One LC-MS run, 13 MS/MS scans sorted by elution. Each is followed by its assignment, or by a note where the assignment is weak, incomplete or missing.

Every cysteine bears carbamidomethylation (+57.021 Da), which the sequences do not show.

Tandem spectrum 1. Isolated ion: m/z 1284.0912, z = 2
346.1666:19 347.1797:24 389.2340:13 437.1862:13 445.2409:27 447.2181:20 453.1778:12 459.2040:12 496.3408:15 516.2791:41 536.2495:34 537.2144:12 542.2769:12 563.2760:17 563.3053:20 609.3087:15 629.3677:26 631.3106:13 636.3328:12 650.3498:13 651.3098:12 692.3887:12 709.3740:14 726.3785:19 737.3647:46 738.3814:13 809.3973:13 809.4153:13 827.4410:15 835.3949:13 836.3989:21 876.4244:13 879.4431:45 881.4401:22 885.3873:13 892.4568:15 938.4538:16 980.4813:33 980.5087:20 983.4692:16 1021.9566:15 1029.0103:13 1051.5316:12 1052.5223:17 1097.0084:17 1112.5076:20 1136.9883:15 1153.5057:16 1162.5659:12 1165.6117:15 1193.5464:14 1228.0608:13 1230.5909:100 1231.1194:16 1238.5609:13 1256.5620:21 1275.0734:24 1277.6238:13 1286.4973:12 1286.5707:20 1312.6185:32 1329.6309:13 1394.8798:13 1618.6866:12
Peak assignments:
389.2340,y_3
563.3053,y_5
737.3647,y_7
879.4431,y_9
980.4813,y_10
1051.5316,y_11
437.1862,b_3
536.2495,b_4
835.3949,b_7
1275.0734,p-NH3(2+)
836.3989,b_7 13C
Leading candidate: LCYVALDFEQEM[Oxidation]ATAASSSSLEK picked at isotope +1
Reliability: 0.85
Not ruled out: none of these (0.15)
Calculated monoisotopic mass: 2565.1615 Da; Order not shown by the fragments: L1-Y3, A5-D7, F8-M12, L21-K23

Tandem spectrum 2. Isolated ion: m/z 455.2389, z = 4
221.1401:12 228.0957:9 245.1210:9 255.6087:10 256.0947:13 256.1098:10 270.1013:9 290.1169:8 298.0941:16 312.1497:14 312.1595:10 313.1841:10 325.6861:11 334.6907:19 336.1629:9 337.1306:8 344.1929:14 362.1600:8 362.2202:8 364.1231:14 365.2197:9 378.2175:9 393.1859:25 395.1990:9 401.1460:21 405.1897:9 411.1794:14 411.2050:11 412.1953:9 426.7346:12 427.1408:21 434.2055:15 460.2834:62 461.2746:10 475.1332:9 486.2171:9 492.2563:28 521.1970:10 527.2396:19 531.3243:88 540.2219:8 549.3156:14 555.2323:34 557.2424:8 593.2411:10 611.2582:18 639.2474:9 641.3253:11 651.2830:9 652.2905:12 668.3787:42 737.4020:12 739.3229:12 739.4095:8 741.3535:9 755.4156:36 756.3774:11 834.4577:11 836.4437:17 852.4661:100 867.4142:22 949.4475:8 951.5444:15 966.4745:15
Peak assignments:
460.2834,y_4
531.3243,y_5
668.3787,y_6
334.6907,y_6(2+)
755.4156,y_7
378.2175,y_7(2+)
852.4661,y_8
426.7346,y_8(2+)
951.5444,y_9
555.2323,b_4
867.4142,b_7
434.2055,b_7(2+)
966.4745,b_8
245.1210,y_2-NH3
344.1929,y_3-NH3
325.6861,y_6-H2O(2+)
737.4020,y_7-H2O
834.4577,y_8-H2O
401.1460,b_3-NH3
651.2830,b_5-NH3
949.4475,b_8-NH3
527.2396,a_4
270.1013,int CH-CO
298.0941,int CH
313.1841,int LAQ
393.1859,int PSHA
395.1990,int SHAV
411.1794,int CHL
427.1408,int ECH
492.2563,int PSHAV
540.2219,int ECHL
Leading candidate: KECHLAQVPSHAVVSR
Reliability: 0.90
Calculated monoisotopic mass: 1816.9366 Da; Precursor mass error: -5.6 ppm; Species: Mus musculus; Order not shown by the fragments: K1-H4, L5-Q7, V13-R16

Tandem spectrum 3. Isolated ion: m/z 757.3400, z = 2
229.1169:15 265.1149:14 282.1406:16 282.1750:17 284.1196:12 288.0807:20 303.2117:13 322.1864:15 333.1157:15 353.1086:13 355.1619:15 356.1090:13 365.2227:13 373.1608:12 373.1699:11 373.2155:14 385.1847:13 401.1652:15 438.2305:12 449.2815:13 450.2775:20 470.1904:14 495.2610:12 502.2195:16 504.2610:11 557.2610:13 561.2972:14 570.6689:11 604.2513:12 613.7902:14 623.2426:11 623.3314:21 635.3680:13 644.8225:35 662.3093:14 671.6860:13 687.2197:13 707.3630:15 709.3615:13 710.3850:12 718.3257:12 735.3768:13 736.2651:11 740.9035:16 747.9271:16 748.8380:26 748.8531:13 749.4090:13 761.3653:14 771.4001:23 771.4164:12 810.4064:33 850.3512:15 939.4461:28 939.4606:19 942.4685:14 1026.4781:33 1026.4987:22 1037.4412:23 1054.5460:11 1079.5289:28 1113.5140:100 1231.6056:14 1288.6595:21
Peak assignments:
303.2117,y_2
450.2775,y_3
709.3615,y_6
810.4064,y_7
939.4461,y_8
1026.4781,y_9
1113.5140,y_10
557.2610,y_10(2+)
288.0807,b_3
401.1652,b_4
662.3093,y_12-H2O(2+)
470.1904,b_5-H2O
373.1699,a_4
Leading candidate: GDDISSETSGDFRK
Reliability: 0.99
Calculated monoisotopic mass: 1512.6692 Da; Precursor mass error: -2.5 ppm; Species: Mus musculus; Order not shown by the fragments: G1-D3, S9-D11, R13-K14

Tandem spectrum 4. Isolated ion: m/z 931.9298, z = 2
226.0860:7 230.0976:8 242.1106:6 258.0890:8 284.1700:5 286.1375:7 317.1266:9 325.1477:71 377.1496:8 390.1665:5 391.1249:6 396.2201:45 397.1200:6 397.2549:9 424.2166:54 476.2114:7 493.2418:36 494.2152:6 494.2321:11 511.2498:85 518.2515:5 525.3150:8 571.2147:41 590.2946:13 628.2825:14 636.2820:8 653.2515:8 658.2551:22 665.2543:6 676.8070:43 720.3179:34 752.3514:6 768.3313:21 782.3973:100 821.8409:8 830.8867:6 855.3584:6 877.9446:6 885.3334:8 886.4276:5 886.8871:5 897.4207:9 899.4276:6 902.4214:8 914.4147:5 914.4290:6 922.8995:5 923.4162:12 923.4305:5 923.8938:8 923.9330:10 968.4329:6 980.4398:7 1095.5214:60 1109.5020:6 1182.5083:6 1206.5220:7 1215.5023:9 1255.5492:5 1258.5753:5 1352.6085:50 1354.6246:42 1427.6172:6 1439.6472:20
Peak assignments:
284.1700,y_2
397.2549,y_3
525.3150,y_4
782.3973,y_6
897.4207,y_7
1095.5214,y_9
1255.5492,y_10
628.2825,y_10(2+)
1352.6085,y_11
676.8070,y_11(2+)
1439.6472,y_12
720.3179,y_12(2+)
325.1477,b_3
424.2166,b_4
511.2498,b_5
768.3313,b_7
493.2418,b_5-H2O
494.2321,b_5-NH3
590.2946,b_6-H2O
396.2201,a_4
923.4162,p-NH3(2+)
258.0890,int PC
571.2147,int PCPTD
Leading candidate: [Glu->pyro-Glu]-EVNVSPCPTDPCQLHK
Reliability: 0.75
Not ruled out: none of these (0.25)

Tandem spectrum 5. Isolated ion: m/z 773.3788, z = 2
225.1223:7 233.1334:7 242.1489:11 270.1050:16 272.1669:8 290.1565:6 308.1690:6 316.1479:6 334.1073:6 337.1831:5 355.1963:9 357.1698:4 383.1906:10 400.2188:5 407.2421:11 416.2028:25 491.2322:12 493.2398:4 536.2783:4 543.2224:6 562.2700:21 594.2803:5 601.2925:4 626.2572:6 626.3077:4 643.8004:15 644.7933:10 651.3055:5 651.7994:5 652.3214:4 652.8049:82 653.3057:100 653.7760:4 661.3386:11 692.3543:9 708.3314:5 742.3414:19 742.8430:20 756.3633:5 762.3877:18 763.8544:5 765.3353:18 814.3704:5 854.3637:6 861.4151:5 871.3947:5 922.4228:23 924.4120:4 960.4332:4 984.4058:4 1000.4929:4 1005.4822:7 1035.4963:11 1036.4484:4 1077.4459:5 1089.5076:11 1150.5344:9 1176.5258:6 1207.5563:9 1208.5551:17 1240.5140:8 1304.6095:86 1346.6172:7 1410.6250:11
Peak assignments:
491.2322,y_4
562.2700,y_5
661.3386,y_6
762.3877,y_7
922.4228,y_8
1035.4963,y_9
1150.5344,y_10
1207.5563,y_11
1304.6095,y_12
652.8049,y_12(2+)
242.1489,b_2
416.2028,y_3-H2O
643.8004,y_12-H2O(2+)
708.3314,y_13-NH3(2+)
225.1223,b_2-NH3
493.2398,b_5-H2O
383.1906,int PGDL
543.2224,int PGDLC
653.3057,y_12(2+) 13C
Leading candidate: LQPGDLCTVAGW[Oxidation]GR
Reliability: 0.70
Not ruled out: none of these (0.30)

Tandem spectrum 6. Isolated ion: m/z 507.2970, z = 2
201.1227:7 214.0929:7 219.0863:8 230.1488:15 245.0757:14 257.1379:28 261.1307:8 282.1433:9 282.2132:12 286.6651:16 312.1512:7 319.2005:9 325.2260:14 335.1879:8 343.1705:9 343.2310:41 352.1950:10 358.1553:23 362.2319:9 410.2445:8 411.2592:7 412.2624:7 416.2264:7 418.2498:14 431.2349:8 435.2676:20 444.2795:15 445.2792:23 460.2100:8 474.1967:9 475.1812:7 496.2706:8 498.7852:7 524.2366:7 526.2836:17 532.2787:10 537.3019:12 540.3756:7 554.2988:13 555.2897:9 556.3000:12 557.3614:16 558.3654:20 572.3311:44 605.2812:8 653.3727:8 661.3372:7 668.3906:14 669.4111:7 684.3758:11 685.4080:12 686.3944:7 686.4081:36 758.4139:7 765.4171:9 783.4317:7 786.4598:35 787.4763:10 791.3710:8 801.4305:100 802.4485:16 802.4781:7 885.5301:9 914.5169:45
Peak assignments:
230.1488,y_2
343.2310,y_3
444.2795,y_4
557.3614,y_5
686.4081,y_6
801.4305,y_7
914.5169,y_8
325.2260,y_3-H2O
668.3906,y_6-H2O
335.1879,y_6-NH3(2+)
783.4317,y_7-H2O
498.7852,p-NH3(2+)
411.2592,int LTLT[Dehydrated]
Leading candidate: VLDELTLT[Dehydrated]K
Reliability: 0.85
Not ruled out: none of these (0.15)
Calculated monoisotopic mass: 1012.5805 Da; Precursor mass error: -1.0 ppm; Species: Homo sapiens; Order not shown by the fragments: T8-K9

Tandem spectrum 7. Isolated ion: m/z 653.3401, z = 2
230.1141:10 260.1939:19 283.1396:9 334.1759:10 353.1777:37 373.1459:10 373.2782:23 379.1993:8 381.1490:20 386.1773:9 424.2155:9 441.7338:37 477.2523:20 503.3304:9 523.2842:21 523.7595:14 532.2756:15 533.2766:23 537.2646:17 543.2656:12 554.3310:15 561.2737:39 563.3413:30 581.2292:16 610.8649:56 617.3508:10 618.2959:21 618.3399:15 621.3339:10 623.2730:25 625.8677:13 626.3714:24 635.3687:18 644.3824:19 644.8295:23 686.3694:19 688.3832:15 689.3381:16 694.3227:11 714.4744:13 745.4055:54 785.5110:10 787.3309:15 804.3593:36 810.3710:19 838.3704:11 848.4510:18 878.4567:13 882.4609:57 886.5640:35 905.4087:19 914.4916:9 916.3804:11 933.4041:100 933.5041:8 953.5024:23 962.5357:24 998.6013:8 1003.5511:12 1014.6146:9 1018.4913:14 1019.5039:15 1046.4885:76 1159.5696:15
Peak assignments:
260.1939,y_2
373.2782,y_3
617.3508,y_5
688.3832,y_6
745.4055,y_7
882.4609,y_8
441.7338,y_8(2+)
953.5024,y_9
477.2523,y_9(2+)
353.1777,b_3
424.2155,b_4
561.2737,b_5
618.2959,b_6
689.3381,b_7
804.3593,b_8
933.4041,b_9
1046.4885,b_10
1159.5696,b_11
532.2756,y_10-H2O(2+)
543.2656,b_5-H2O
787.3309,b_8-NH3
916.3804,b_9-NH3
533.2766,a_5
905.4087,a_9
1018.4913,a_10
644.8295,p-NH3(2+)
381.1490,int HGAD
Leading candidate: [Glu->pyro-Glu]-ELQAHGADELLK
Reliability: 0.70
Not ruled out: none of these (0.30)

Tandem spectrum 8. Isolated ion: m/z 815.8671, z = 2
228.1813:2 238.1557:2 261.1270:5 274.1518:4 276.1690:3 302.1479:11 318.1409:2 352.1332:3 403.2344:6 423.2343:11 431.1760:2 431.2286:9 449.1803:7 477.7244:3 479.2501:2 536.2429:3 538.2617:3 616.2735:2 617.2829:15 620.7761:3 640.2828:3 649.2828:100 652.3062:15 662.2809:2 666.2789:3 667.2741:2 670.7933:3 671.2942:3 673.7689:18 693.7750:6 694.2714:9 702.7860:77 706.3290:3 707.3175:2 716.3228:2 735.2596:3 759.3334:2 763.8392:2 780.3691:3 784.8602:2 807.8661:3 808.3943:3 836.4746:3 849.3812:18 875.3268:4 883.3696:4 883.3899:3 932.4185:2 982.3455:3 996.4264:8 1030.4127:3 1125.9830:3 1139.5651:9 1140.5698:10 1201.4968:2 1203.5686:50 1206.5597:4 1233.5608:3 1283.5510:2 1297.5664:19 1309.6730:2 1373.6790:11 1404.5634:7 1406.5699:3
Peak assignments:
276.1690,y_2
423.2343,y_3
538.2617,y_4
652.3062,y_6
780.3691,y_7
1404.5634,y_12
702.7860,y_12(2+)
759.3334,y_13(2+)
693.7750,y_12-H2O(2+)
694.2714,y_12-NH3(2+)
302.1479,int PGF
Leading candidate: IIPGFM[Dioxidation]CQGGDFTR
Reliability: 0.90
Calculated monoisotopic mass: 1629.7279 Da; Precursor mass error: -5.1 ppm; Species: Mus musculus; Order not shown by the fragments: P3-C7, T13-R14

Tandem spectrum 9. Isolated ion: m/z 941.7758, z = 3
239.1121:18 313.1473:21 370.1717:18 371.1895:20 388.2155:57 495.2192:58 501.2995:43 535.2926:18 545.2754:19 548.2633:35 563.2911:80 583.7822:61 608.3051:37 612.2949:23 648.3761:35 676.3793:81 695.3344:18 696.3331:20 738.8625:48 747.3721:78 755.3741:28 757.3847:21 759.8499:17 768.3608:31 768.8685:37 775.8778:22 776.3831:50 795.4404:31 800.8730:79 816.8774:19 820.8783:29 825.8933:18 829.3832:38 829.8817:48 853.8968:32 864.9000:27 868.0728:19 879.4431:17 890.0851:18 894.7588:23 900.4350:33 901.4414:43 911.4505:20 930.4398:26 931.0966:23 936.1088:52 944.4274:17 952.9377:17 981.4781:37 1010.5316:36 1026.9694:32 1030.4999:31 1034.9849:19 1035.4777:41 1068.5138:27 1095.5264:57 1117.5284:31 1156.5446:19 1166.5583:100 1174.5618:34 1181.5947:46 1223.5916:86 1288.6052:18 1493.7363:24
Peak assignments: -
Leading candidate: unassigned

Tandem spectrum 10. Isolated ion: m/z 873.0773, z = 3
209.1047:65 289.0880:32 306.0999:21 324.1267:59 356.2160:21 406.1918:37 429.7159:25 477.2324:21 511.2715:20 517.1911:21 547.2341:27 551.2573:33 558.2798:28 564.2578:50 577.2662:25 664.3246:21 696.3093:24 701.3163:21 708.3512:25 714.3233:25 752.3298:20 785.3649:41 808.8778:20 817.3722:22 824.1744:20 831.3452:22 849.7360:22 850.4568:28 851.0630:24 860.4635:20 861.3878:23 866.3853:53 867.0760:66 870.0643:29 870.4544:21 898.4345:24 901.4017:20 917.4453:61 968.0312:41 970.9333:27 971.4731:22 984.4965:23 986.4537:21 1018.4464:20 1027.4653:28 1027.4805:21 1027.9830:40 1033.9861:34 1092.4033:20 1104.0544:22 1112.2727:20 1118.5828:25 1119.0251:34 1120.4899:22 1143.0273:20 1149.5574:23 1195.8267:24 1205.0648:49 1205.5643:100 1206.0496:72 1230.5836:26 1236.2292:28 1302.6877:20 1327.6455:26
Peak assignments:
406.1918,y_4
477.2324,y_5
564.2578,y_6
558.2798,y_11(2+)
1230.5836,y_12
1327.6455,y_13
664.3246,y_13(2+)
1033.9861,y_19(2+)
1119.0251,y_21(2+)
1205.0648,y_23(2+)
209.1047,b_2
324.1267,b_3
551.2573,b_6
714.3233,b_7
785.3649,b_8
898.4345,b_9
970.9333,b_18(2+)
1027.4805,b_19(2+)
547.2341,y_6-NH3
696.3093,b_7-H2O
867.0760,p-H2O(3+)
1027.9830,b_19(2+) 13C
1205.5643,y_23(2+) 13C
Leading candidate: AHDGGIYAISW[Dioxidation]SPDSTHLLSASGDK
Reliability: 0.85
Not ruled out: none of these (0.15)
Calculated monoisotopic mass: 2616.2092 Da; Precursor mass error: +0.3 ppm; Species: Mus musculus; Order not shown by the fragments: A1-H2, G5-I6, S10-S12, S15-L18, S22-K25

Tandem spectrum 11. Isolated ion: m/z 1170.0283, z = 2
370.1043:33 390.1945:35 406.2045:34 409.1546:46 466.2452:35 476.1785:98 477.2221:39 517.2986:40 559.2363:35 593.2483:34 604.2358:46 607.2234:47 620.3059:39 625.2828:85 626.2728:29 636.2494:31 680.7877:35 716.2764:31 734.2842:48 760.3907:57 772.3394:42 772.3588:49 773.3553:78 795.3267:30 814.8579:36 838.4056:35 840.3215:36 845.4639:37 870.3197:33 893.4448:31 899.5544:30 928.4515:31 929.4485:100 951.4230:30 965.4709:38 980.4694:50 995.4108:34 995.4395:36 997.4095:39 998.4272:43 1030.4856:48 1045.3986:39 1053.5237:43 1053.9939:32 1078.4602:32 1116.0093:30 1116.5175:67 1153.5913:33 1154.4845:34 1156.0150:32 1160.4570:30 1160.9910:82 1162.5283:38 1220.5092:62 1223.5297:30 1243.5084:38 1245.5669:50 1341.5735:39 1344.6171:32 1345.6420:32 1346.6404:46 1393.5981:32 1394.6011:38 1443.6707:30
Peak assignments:
625.2828,y_5
772.3588,y_6
928.4515,y_8
1116.5175,y_10
1245.5669,y_11
1344.6171,y_12
476.1785,b_4
604.2358,b_6
995.4108,b_9
1223.5297,b_11
1393.5981,b_13-H2O
1394.6011,b_13-H2O 13C
Leading candidate: W[Dioxidation]GEAGAEYVVESTGVFTTM[Oxidation]EK
Reliability: 0.35
Not ruled out: none of these (0.65)

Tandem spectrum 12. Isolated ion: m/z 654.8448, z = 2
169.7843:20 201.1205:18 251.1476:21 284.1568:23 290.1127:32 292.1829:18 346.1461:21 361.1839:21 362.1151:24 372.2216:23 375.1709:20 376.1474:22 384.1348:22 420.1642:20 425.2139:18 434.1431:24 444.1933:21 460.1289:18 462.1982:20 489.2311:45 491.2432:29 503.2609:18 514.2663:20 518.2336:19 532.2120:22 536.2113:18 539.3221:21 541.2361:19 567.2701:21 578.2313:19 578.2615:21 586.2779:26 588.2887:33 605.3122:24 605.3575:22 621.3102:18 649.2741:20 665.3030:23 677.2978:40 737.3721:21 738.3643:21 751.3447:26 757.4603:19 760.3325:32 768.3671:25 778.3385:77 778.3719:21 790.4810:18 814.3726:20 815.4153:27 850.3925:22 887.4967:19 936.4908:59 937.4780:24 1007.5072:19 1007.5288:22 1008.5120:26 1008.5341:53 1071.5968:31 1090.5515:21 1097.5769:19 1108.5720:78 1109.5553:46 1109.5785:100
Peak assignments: -
Leading candidate: none found

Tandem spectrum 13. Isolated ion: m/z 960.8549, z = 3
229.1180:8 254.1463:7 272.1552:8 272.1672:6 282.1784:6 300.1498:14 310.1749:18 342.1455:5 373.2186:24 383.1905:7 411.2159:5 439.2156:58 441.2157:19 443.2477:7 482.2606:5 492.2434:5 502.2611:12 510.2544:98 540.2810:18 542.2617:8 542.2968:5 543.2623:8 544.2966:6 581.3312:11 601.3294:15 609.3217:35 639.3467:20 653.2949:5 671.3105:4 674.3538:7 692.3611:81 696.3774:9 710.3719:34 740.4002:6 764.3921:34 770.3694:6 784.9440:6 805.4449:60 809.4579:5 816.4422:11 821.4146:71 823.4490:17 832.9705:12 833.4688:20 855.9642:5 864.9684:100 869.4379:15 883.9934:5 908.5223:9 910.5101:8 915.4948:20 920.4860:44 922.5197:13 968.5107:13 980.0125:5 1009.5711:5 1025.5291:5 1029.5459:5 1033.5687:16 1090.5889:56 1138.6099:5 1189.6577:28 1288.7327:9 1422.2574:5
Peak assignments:
272.1672,y_2
373.2186,y_3
502.2611,y_4
601.3294,y_5
764.3921,y_6
821.4146,y_7
411.2159,y_7(2+)
920.4860,y_8
1033.5687,y_9
1090.5889,y_10
1189.6577,y_11
1288.7327,y_12
816.4422,y_15(2+)
864.9684,y_16(2+)
915.4948,y_17(2+)
980.0125,y_18(2+)
1029.5459,y_19(2+)
310.1749,b_3
439.2156,b_4
510.2544,b_5
609.3217,b_6
710.3719,b_7
823.4490,b_8
922.5197,b_9
832.9705,y_16-CH4SO(2+)
855.9642,y_16-H2O(2+)
492.2434,b_5-H2O
692.3611,b_7-H2O
805.4449,b_8-H2O
282.1784,a_3
482.2606,a_5
581.3312,a_6
229.1180,int VE
342.1455,int PPM[Oxidation]
441.2157,int PPM[Oxidation]V
443.2477,int TIVE
540.2810,int PPM[Oxidation]VV
542.2968,int PM[Oxidation]VVV
833.4688,y_16-CH4SO(2+) 13C
Leading candidate: [Glu->pyro-Glu]-EVVEAVTIVETPPM[Oxidation]VVVGIVGYVETPR
Reliability: 0.70
Not ruled out: [Glu->pyro-Glu]-EVVEAVTIVETPP[Oxidation]MVVVGIVGYVETPR (0.05); none of these (0.25)

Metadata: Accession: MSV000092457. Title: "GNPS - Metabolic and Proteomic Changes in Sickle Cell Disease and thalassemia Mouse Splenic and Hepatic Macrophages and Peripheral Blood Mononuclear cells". Derived from Mus musculus. enzyme=trypsin. Spectrometer: timsTOF Pro 2.